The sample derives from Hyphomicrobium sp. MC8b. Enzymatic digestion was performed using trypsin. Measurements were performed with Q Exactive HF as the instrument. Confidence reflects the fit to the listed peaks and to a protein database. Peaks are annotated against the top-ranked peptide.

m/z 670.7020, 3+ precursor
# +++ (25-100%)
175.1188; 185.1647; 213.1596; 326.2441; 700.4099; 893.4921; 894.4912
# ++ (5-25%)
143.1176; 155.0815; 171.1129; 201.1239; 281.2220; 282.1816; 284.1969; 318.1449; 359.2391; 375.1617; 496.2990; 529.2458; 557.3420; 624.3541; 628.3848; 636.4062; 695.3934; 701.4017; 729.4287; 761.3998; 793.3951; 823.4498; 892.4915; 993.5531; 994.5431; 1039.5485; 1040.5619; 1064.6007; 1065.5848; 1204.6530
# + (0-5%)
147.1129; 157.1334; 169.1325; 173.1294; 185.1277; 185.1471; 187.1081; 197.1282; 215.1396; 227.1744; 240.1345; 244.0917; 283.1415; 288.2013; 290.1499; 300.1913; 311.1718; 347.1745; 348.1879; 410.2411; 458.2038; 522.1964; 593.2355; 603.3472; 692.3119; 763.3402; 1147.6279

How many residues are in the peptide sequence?
19 residues long.

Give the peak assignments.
{"AV-CO internal": 143.1176, "PG internal": 155.0815, "AL-CO internal": 157.1334, "VP-CO internal": 169.1325, "AV internal": 171.1129, "y1": 175.1188, "AL internal": 185.1277, "a2": 185.1647, "VP internal": 197.1282, "b2": 213.1596, "II internal": 227.1744, "y2": 288.2013, "PGY internal": 318.1449, "b3": 326.2441, "y3": 359.2391, "y4": 496.2990, "PGYGM[+15.9949]A internal": 593.2355, "y5": 624.3541, "y6": 695.3934, "y15-CH4SO++": 761.3998, "y15++": 793.3951, "y7": 823.4498, "y8": 894.4912, "y9": 993.5531, "y10": 1064.6007, "y11-CH4SO": 1147.6279, "y12-CH4SO": 1204.6530}

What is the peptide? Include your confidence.
VIIVPGYGM[+15.9949]AVAQAQHALR
Confidence: very high, 98%
Probable second peptide in the scan: VSIFYTAPTAIR, charge 2, m/z 669.87; its peaks: b2 187.1081, b3 300.1913, y5 557.3420, y7 729.4287, y8 892.4915, y9 1039.5485